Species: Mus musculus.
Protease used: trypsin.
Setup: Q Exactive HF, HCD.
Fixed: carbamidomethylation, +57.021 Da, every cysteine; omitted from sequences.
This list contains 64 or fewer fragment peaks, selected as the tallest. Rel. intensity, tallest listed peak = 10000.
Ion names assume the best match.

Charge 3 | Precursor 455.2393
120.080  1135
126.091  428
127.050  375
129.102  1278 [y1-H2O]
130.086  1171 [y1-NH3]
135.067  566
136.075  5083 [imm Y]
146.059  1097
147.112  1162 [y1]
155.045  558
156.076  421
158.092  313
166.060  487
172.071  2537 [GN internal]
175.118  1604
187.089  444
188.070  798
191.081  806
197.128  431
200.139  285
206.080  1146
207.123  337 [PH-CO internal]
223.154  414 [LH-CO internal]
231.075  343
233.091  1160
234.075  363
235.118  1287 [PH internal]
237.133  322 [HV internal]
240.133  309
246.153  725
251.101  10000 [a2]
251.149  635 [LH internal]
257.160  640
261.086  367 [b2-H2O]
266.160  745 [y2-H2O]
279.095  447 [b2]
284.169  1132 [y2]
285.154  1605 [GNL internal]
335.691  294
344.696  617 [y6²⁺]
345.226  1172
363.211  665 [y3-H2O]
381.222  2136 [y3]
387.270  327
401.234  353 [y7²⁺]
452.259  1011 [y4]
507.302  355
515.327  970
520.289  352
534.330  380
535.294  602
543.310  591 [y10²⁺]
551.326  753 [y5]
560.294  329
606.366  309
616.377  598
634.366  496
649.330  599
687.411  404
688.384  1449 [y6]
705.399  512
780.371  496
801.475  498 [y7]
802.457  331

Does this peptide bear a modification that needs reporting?
No modifications to list.

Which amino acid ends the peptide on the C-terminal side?
K, lysine.

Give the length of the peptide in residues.
Length: 12 residues.

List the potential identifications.
- DYGNLLHVAPHK [99%]

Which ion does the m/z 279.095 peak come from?
You are looking at b2 at m/z 279.095, which corresponds to the first 2 residues (DY), charge 1+.

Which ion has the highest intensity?
Ion: a2. m/z: 251.101. Corresponds to the first 2 residues (DY), charge 1+, minus CO.